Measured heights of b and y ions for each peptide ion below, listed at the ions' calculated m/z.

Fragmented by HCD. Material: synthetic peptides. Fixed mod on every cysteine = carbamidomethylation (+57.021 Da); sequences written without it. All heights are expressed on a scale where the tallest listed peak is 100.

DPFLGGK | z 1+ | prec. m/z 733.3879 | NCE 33
(147.113 5) "y1" | (204.134 8) "y2" | (213.087 13) "b2" | (261.156 48) "y3" | (360.155 65) "b3" | (374.240 47) "y4" | (473.239 12) "b4" | (521.308 16) "y5" |
(530.261 11) "b5" | (587.282 6) "b6" | (618.361 100) "y6"

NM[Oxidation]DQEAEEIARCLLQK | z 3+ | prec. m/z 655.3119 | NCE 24
(147.113 6) "y1" | (262.086 36) "b2" | (275.171 4) "y2" | (377.113 7) "b3" | (444.758 2) "y7^2" | (501.300 3) "y8^2" | (505.171 3) "b4" | (565.821 7) "y9^2" |
(630.342 11) "y10^2" | (665.861 34) "y11^2" | (730.382 31) "y12^2" | (732.298 2) "b12^2" | (788.840 2) "b13^2" | (794.412 38) "y13^2" | (851.925 100) "y14^2" | (925.443 4) "y15^2"

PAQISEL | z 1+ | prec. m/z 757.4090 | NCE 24
(132.102 2) "y1" | (169.097 2) "b2" | (297.156 82) "b3" | (410.240 100) "b4" | (461.261 3) "y4" | (497.272 51) "b5" | (589.319 20) "y5" | (626.314 98) "b6" |
(660.356 3) "y6"

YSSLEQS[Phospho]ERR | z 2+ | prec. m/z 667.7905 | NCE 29
(175.119 70) "y1" | (251.103 30) "b2" | (331.220 100) "y2" | (338.135 23) "b3" | (499.227 42) "y7^2" | (542.743 96) "y8^2" | (580.261 33) "b5" | (586.259 49) "y9^2" |
(627.261 40) "y4" | (755.320 65) "y5" | (884.362 34) "y6" | (1084.478 29) "y8"

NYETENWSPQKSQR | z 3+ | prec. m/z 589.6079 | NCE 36
(175.119 11) "y1" | (278.114 12) "b2" | (303.178 4) "y2" | (372.212 21) "y6^2" | (390.210 23) "y3" | (407.156 6) "b3" | (415.728 13) "y7^2" | (508.767 6) "y8^2" |
(518.305 16) "y4" | (565.789 12) "y9^2" | (630.310 8) "y10^2" | (646.363 9) "y5" | (680.834 17) "y11^2" | (743.416 100) "y6" | (745.355 6) "y12^2" | (830.448 61) "y7" |
(1016.527 17) "y8" | (1130.570 10) "y9" | (1259.613 2) "y10"

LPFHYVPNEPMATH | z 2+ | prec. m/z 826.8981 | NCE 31
(156.077 100) "y1" | (211.144 11) "b2" | (257.124 31) "y2" | (328.162 14) "y3" | (358.213 4) "b3" | (459.202 3) "y4" | (495.271 20) "b4" | (549.274 5) "b9^2" |
(556.255 47) "y5" | (597.801 6) "b10^2" | (648.296 25) "y11^2" | (658.335 29) "b5" | (685.297 4) "y6" | (698.840 4) "b12^2" | (721.830 4) "y12^2" | (757.403 58) "b6" |
(770.356 10) "y13^2" | (799.340 4) "y7" | (896.393 80) "y8" | (968.499 4) "b8" | (995.461 26) "y9" | (1097.542 23) "b9" | (1158.525 18) "y10" | (1295.584 7) "y11" |
(1325.635 4) "b11" | (1396.672 6) "b12" | (1442.652 4) "y12" | (1497.719 5) "b13"

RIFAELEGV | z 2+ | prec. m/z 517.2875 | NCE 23
(118.086 17) "y1" | (175.108 67) "y2" | (270.192 3) "b2" | (304.150 8) "y3" | (365.716 7) "b6^2" | (417.234 6) "y4" | (430.237 9) "b7^2" | (458.748 7) "b8^2" |
(488.298 7) "b4" | (546.277 2) "y5" | (617.341 39) "b5" | (730.425 50) "b6" | (859.467 100) "b7" | (916.489 35) "b8"

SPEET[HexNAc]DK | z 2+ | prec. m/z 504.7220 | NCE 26
(147.113 27) "y1" | (185.092 89) "b2" | (262.140 26) "y2" | (314.135 30) "b3" | (461.206 100) "y6^2" | (824.352 77) "y5"

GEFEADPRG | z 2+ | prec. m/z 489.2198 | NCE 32
(187.071 12) "b2" | (329.193 100) "y3" | (334.140 4) "b3" | (396.188 2) "y7^2" | (444.220 2) "y4" | (463.182 3) "b4" | (515.257 14) "y5" | (644.300 16) "y6" |
(791.368 13) "y7"

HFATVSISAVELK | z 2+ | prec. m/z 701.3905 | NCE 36
(147.113 25) "y1" | (260.197 30) "y2" | (285.135 100) "b2" | (322.164 1) "b6^2" | (356.172 11) "b3" | (378.706 2) "b7^2" | (389.239 15) "y3" | (422.222 7) "b8^2" |
(457.219 8) "b4" | (488.308 12) "y4" | (556.288 11) "b5" | (559.345 8) "y5" | (643.320 11) "b6" | (646.377 17) "y6" | (756.404 5) "b7" | (759.461 5) "y7" |
(843.436 5) "b8" | (846.493 15) "y8" | (914.473 10) "b9" | (945.562 6) "y9" | (1013.541 6) "b10" | (1046.609 8) "y10" | (1117.646 21) "y11" | (1142.584 6) "b11" |
(1264.715 8) "y12"